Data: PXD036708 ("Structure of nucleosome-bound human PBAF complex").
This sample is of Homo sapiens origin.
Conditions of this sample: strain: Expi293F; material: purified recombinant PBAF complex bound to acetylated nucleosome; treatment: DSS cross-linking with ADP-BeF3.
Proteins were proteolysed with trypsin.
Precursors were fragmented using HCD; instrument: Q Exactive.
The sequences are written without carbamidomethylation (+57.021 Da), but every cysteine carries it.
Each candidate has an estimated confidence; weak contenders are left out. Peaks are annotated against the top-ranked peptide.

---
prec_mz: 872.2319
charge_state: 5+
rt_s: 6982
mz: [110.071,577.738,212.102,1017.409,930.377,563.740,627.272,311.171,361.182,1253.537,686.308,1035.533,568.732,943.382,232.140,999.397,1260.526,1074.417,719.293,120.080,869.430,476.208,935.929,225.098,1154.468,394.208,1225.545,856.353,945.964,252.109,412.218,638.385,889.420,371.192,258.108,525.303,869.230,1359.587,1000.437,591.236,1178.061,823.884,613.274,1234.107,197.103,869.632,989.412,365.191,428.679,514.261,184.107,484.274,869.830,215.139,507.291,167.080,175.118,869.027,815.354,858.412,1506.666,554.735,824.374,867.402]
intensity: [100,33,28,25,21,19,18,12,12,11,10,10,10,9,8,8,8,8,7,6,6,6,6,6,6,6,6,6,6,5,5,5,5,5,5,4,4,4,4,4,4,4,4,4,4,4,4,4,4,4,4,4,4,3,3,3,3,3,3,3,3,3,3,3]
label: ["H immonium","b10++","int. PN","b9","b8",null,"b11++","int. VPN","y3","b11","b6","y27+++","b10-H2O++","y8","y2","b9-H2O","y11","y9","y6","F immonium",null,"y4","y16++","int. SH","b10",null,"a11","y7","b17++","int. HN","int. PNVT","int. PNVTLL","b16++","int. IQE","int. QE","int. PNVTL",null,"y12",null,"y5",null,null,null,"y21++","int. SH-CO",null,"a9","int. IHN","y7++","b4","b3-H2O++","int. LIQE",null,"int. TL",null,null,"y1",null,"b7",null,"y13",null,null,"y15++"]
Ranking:
  RDLEGDEDSHVPNVTLLIQELIHNLFVSVMSHQDDEGR, probability 90%
Molecular formula: C186H294N54O65S; Monoisotopic mass: 4356.1081 Da; Precursor error: +3.4 ppm; Bonds covered: 23 of 37; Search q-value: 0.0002